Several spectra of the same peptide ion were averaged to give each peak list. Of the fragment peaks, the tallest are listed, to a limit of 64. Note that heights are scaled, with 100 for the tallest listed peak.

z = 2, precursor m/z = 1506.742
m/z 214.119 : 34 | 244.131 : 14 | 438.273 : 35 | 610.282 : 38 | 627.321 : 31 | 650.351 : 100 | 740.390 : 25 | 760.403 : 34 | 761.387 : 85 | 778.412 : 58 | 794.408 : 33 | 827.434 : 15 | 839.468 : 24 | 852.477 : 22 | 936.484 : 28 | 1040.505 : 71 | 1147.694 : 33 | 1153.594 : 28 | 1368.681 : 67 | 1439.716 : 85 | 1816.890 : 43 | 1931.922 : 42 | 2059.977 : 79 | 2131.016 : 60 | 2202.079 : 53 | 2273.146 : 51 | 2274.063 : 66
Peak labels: y3 438.273, y5 650.351, y6 778.412, y8 1040.505, y9 1153.594, y12 1368.681, y13 1439.716, y16 1816.890, y17 1931.922, y19 2059.977, y20 2131.016, y21 2202.079, b2 214.119, b7 740.390, y6-18 760.403, y6-17 761.387, b6-17 610.282, b8-17 794.408, b10-17 936.484
Ranking:
1) VNNIGEIAAAGADMFVAGSAIFDQPDYKK, 0.99
Modified residues: none | Theoretical neutral mass: 3011.4699 Da | Cleavages seen: 14 of 28 | Residues the ladder does not order: V1-N2, N3-I7, G11-A12, M14-V16, G18-A20, F22-D23, P25-D26, Y27-K29

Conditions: The sample derives from Escherichia coli. Fragmentation was done with HCD.